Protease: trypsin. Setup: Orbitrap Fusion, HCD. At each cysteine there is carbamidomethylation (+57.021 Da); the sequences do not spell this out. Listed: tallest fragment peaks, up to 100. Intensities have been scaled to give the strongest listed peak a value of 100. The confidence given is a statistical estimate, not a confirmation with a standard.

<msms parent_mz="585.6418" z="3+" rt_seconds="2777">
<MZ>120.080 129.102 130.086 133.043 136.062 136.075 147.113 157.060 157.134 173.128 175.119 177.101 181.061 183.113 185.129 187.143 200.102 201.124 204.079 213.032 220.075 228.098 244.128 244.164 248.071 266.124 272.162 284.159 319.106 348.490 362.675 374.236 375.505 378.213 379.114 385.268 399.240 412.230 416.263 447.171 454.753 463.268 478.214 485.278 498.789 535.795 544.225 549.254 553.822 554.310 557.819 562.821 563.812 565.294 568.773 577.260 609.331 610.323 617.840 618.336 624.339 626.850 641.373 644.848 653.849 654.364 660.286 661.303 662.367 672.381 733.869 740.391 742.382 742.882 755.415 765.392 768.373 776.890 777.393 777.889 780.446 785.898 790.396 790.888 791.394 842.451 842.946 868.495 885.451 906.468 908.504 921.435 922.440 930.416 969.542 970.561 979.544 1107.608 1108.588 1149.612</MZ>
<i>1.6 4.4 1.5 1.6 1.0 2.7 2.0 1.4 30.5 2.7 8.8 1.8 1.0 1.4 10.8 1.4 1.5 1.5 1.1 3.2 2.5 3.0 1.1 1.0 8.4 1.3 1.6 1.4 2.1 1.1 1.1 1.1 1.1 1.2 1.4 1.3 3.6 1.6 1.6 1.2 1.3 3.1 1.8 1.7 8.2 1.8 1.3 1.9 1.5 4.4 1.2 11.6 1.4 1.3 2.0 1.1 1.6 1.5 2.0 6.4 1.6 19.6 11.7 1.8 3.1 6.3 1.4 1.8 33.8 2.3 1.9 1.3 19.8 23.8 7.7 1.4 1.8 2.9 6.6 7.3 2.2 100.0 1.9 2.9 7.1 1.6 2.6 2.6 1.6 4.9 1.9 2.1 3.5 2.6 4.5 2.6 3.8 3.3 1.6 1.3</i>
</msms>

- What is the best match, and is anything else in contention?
  ALSCAQQAQRPQLQR (prob. 0.99)

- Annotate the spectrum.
  imm. C(cam)	133.04
a2	157.13
int. LS-CO	173.13
y1	175.12
int. LS-H2O	183.11
b2	185.13
int. AQ	200.10
int. LS	201.12
int. SC-CO	220.08
a3	244.16
int. SC	248.07
b3	272.16
int. SCA	319.11
y6++	399.24
y3	416.26
y7-NH3++	454.75
y7++	463.27
y8++	498.79
b10-NH3++	549.25
y9-NH3++	554.31
y9++	562.82
y10-NH3++	618.34
y5-NH3	624.34
y10++	626.85
y5	641.37
y11-NH3++	653.85
y11++	662.37
y12-NH3++	733.87
y12++	742.38
y12++ iso1	742.88
y13-H2O++	776.89
y13-NH3++	777.39
y13-NH3++ iso1	777.89
y6-NH3	780.45
y13++	785.90
y14++	842.45
y14++ iso1	842.95
y7-NH3	908.50
y8-NH3	979.54
y9-NH3	1107.61

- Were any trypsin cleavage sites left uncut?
  There are none.